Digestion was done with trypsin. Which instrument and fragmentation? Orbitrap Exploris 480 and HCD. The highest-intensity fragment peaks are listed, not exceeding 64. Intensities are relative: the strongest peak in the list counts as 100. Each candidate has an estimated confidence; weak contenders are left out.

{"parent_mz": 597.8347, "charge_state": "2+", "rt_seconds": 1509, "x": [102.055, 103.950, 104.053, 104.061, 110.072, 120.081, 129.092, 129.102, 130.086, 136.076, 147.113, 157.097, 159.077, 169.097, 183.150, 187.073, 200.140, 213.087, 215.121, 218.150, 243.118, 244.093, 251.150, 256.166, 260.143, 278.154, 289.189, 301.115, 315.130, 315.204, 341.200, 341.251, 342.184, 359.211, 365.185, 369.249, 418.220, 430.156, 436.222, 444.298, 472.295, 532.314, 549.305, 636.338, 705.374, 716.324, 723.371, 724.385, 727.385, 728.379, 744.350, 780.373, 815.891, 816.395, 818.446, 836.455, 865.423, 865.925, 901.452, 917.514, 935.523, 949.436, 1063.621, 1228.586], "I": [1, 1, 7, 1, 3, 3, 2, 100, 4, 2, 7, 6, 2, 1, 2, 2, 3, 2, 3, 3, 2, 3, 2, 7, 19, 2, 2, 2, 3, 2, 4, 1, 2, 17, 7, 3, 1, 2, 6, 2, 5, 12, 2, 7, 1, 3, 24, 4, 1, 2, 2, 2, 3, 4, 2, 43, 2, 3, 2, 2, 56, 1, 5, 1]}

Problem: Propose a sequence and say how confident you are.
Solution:
1. MKVLSSLASMK, probability 0.99

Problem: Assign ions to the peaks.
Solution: 104.053 (immonium M); 129.102 (y1-H2O); 130.086 (y1-NH3); 147.113 (y1); 159.077 (internal-AS); 243.118 (b2-NH3); 260.143 (b2); 278.154 (y2); 341.200 (b3-H2O); 342.184 (b3-NH3); 359.211 (b3); 365.185 (y3); 436.222 (y4); 444.298 (a4); 472.295 (b4); 532.314 (y10++); 549.305 (y5); 636.338 (y6); 723.371 (y7); 818.446 (y8-H2O); 836.455 (y8); 917.514 (b9); 935.523 (y9); 1063.621 (y10)

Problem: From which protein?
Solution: Large ribosomal subunit protein bL36 (rpmJ, B2ULH4), residues 91 to 101.

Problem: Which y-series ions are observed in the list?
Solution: y1, y2, y3, y4, y5, y6, y7, y8, y9 and y10.

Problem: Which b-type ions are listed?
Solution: b2, b3, b4 and b9.